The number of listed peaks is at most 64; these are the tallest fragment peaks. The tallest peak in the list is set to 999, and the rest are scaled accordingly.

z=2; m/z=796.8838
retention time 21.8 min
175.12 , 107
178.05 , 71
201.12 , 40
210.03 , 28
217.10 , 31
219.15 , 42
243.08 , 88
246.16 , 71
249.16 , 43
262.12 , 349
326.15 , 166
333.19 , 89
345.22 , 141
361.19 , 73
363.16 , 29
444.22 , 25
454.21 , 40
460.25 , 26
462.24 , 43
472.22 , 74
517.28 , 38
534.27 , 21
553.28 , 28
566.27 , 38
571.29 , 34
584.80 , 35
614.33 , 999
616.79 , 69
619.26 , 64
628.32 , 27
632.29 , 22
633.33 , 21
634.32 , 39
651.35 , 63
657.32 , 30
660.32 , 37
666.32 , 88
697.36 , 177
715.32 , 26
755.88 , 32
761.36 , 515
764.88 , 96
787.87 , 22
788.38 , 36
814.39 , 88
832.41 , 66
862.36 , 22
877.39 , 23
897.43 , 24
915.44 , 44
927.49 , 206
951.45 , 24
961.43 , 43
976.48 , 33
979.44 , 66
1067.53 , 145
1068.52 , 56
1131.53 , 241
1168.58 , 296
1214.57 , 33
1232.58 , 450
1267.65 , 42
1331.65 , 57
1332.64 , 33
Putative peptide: NRGGFVSNM(ox)PGDVAR
Estimated confidence: 98%
Elemental formula: C65H105N23O22S | Monoisotopic mass: 1591.7525 Da | Precursor error: +0.3 ppm | Share of listed intensity explained: 47% | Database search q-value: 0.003 | Neutral mass: 1591.753 Da | Specificity: one end was not made by the enzyme | Residues whose order the peaks leave open: N1-N8
Peak labels: 175.12 -> y1, 246.16 -> y2, 345.22 -> y3, 460.25 -> y4, 517.28 -> y5, 614.33 -> y6, 761.36 -> y7, 832.41 -> b8, 979.44 -> b9, 697.36 -> y7-CH4SO, 814.39 -> b8-H2O, 915.44 -> b9-CH4SO, 961.43 -> b9-H2O, 951.45 -> a9, 787.87 -> precursor-H2O^2+, 262.12 -> int. GGF, 361.19 -> int. GGFV, 788.38 -> precursor-H2O^2+ isotope

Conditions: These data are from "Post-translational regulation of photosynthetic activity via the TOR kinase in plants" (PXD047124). Taxon: Nicotiana benthamiana. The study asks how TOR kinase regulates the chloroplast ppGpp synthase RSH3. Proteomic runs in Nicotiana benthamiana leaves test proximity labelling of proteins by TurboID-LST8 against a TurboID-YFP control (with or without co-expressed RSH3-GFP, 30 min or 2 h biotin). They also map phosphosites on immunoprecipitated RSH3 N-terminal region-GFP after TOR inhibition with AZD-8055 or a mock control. Recorded for this sample: material: leaf; treatment: biotin labelling; extract: streptavidin enrichment of biotinylated proteins. The enzyme used for digestion was trypsin. Fragment spectra were generated by HCD and measured on Q Exactive.